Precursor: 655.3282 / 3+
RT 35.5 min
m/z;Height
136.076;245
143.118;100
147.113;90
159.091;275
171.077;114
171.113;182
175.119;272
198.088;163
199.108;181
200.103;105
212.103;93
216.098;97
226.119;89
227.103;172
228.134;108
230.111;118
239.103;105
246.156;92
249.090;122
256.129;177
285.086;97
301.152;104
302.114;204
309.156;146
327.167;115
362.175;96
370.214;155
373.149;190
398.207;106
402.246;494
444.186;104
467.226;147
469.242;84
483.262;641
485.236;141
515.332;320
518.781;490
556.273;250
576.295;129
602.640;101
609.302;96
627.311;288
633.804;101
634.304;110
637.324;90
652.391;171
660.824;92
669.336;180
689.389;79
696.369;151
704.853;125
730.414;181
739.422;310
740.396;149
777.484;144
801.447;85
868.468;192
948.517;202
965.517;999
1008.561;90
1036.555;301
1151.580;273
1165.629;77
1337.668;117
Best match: [Carbamidomethyl]-TPTQAAWDAPESHIGVAR (favoured, 70%)
Neutral mass: 1962.963 Da
Labelled peaks: y1+ 175.119, y2+ 246.156, y4+ 402.246, y5+ 515.332, y6+ 652.391, y7+ 739.422, y7++ 370.214, y8+ 868.468, y9+ 965.517, y9++ 483.262, y10+ 1036.555, y10++ 518.781, y11+ 1151.580, y11++ 576.295, y12+ 1337.668, y12++ 669.336, y13++ 704.853, y17+++ 602.640, b2+ 256.129, b4+ 485.236, b5+ 556.273, b6+ 627.311, y12-NH3++ 660.824, b4-H2O+ 467.226, b6-H2O+ 609.302, a2+ 228.134, IG-CO internal 143.118, IG internal 171.113, PT internal 199.108, QA internal 200.103, TQ-H2O internal 212.103, PE internal 227.103, TQ internal 230.111, TQA internal 301.152, WD internal 302.114, PTQ-H2O internal 309.156, PTQ internal 327.167, AWD internal 373.149, PTQA internal 398.207, AAWD internal 444.186, PTQAA internal 469.242, immonium W 159.091

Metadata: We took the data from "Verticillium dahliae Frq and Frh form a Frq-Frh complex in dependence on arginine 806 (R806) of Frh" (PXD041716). Material from Verticillium dahliae JR2 was analysed. The sample: strain: JR2; material: mycelium; medium: simulated xylem medium (liquid); time: 2 days. Digestion of the proteins employed trypsin. Fragment spectra were generated by HCD and measured on Q Exactive HF.